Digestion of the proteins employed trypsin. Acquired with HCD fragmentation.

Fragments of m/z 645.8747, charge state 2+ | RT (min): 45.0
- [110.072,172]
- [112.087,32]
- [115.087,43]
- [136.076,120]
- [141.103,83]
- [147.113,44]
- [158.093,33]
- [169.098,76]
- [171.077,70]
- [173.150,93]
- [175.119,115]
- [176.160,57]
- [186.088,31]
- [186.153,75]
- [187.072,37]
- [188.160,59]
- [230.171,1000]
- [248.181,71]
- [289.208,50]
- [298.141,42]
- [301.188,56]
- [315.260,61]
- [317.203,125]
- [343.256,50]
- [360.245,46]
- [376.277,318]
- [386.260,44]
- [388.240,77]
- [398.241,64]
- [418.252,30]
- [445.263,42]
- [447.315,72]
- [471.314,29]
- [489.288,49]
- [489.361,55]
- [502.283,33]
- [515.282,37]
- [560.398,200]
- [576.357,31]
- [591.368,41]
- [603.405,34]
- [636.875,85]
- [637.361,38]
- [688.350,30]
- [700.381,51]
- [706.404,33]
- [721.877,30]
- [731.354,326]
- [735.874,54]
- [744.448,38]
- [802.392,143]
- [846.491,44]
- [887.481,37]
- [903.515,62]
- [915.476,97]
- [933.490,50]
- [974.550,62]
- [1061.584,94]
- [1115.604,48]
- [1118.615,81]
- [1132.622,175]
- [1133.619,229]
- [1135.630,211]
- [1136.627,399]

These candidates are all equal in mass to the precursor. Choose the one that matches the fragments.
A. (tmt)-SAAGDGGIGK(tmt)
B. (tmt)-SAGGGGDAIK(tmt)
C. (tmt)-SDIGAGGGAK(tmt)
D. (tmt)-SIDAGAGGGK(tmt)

Candidate B. Matched b and y ions per candidate: 8 for A, 13 for B, 5 for C and 4 for D.

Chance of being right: 99%
Ions assigned:
ion	m/z
whole tag	230.17
b7	731.35
y1	376.28
y3	560.40
b8	802.39
b1	317.20
b9	915.48
p-H2O++	636.88
b2	388.24
y9	974.55
y8	903.52
y2	489.36
a1	289.21
a2	360.25
y7	846.49
b3	445.26
p-NH3++	637.36
a9	887.48
b4	502.28
int(AGG)	186.09